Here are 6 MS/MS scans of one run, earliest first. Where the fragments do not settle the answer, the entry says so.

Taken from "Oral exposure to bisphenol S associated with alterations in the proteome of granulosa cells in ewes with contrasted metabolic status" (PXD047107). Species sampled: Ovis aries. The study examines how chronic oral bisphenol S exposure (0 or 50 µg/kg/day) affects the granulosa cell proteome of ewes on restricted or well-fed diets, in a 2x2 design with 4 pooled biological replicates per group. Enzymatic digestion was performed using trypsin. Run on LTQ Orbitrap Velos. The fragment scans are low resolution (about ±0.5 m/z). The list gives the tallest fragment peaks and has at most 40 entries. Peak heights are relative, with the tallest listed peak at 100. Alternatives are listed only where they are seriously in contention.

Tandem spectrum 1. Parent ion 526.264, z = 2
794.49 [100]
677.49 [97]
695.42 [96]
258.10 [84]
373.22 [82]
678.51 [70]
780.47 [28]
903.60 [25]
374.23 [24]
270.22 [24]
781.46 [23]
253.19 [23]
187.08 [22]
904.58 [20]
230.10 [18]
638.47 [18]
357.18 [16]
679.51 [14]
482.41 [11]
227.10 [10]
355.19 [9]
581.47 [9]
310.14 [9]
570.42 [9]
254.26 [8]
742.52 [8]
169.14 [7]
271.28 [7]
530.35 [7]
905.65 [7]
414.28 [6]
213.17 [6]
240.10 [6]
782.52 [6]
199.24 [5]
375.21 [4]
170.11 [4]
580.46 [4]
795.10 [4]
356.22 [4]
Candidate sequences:
1) AWVGGVGDYK: confident
What each peak is:
- 230.10: a2+
- 240.10: b2-H2O+
- 258.10: b2+
- 310.14: y2+
- 357.18: b3+
- 414.28: b4+
- 482.41: y4+
- 570.42: b6+
- 581.47: y5+
- 638.47: y6+
- 695.42: y7+
- 742.52: b8+
- 794.49: y8+

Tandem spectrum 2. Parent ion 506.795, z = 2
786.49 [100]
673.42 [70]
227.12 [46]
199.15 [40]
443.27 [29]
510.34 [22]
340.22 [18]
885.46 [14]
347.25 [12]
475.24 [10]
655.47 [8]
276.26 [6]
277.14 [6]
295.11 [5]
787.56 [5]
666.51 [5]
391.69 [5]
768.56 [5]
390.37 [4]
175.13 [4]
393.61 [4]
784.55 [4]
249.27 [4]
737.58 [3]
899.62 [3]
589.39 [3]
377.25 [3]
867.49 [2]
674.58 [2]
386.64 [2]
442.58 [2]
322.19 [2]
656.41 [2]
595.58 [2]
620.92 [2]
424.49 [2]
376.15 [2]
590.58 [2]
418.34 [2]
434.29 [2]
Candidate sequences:
1) LLIYYATR: confident
What each peak is:
- 175.13: y1+
- 199.15: a2+
- 227.12: b2+
- 276.26: y2+
- 340.22: b3+
- 347.25: y3+
- 510.34: y4+
- 655.47: y5-H2O+
- 666.51: b5+
- 673.42: y5+
- 674.58: y5+ M+1
- 737.58: b6+
- 768.56: y6-H2O+
- 786.49: y6+
- 787.56: y6+ M+1
- 899.62: y7+

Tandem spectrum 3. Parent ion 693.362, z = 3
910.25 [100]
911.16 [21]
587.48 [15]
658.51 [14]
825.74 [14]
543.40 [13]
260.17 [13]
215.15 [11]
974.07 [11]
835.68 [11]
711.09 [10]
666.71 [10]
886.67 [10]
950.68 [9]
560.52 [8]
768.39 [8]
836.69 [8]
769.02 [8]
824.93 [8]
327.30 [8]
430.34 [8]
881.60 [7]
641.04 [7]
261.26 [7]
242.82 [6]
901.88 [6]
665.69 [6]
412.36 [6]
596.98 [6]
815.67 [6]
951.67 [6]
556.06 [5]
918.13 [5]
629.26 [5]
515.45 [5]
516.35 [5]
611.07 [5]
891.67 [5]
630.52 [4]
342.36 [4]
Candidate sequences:
1) MKGLIDEVNQDFTGRINK: confident
What each peak is:
- 260.17: b2+
- 412.36: b4-H2O+
- 430.34: b4+
- 515.45: a5+
- 543.40: b5+
- 556.06: b10-H2O++
- 587.48: y5+
- 596.98: y10++
- 630.52: a6+
- 658.51: b6+
- 711.09: y12++
- 768.39: y13++
- 824.93: y14++
- 835.68: y7+
- 881.60: y15++
- 886.67: b8+
- 910.25: y16++
- 950.68: y8+
- 951.67: y8+ M+1
- 974.07: y17++

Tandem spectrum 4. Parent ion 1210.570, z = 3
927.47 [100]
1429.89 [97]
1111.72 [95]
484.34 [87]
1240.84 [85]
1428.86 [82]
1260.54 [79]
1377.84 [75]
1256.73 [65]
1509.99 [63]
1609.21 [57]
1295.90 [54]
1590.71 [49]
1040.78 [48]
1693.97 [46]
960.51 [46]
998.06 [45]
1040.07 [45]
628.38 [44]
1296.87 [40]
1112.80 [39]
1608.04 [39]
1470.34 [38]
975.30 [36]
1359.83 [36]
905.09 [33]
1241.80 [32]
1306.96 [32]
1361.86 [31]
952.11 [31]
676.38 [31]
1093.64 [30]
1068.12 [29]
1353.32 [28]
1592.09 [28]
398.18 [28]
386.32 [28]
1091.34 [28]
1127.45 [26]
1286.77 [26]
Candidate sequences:
1) LRVDKNSWQEGDTYAC(cam)VVMHEALHNHYTQK: probable
What each peak is:
- 484.34: b4+
- 676.38: y5+
- 927.47: y7+
- 1040.78: y8+
- 1093.64: y9-H2O+
- 1111.72: y9+
- 1112.80: y9+ M+1
- 1127.45: b19++
- 1240.84: y10+
- 1241.80: y10+ M+1
- 1256.73: b10+
- 1260.54: b21++
- 1286.77: b22-H2O++
- 1295.90: b22++
- 1377.84: y11+
- 1428.86: b12+
- 1509.99: y25++
- 1608.04: y13+

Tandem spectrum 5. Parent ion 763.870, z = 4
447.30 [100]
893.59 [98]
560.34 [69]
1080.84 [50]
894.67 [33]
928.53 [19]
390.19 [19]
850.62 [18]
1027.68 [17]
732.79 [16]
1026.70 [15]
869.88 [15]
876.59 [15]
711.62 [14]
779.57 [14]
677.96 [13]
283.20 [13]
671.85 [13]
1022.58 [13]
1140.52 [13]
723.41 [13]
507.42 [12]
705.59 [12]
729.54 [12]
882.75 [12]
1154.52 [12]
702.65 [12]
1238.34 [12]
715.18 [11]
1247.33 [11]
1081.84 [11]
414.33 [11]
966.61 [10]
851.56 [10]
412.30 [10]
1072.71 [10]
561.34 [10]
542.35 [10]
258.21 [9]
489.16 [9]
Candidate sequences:
1) NWIQYKEGFGHLSPTGNTEFWLGNEK: probable
What each peak is:
- 258.21: y2-H2O+
- 283.20: b2-H2O+
- 390.19: y3+
- 414.33: b3+
- 447.30: y4+
- 542.35: b4+
- 560.34: y5+
- 561.34: y5+ M+1
- 677.96: b18+++
- 705.59: b5+
- 869.88: b22+++
- 876.59: y7-NH3+
- 893.59: y7+
- 894.67: y7+ M+1
- 1022.58: y8+
- 1080.84: b19++
- 1154.52: b20++
- 1238.34: b21-H2O++
- 1247.33: b21++ or y22-H2O++

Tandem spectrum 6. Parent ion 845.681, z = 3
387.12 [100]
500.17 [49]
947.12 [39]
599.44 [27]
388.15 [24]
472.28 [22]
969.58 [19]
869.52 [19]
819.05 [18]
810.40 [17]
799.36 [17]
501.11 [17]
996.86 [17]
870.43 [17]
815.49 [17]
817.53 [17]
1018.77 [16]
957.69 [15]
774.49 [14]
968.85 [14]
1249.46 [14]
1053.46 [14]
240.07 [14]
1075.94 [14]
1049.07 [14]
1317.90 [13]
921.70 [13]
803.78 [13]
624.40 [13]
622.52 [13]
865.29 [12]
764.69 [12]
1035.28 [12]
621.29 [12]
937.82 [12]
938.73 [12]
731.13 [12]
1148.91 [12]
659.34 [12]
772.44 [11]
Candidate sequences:
1) QGAEDADSGNESRSGGEDTHVC(cam)EK: possible
What each peak is:
- 240.07: b3-NH3+
- 387.12: y6++
- 659.34: b13++ or a7+
- 731.13: y13++ or b15++
- 774.49: b8+
- 815.49: b17-H2O++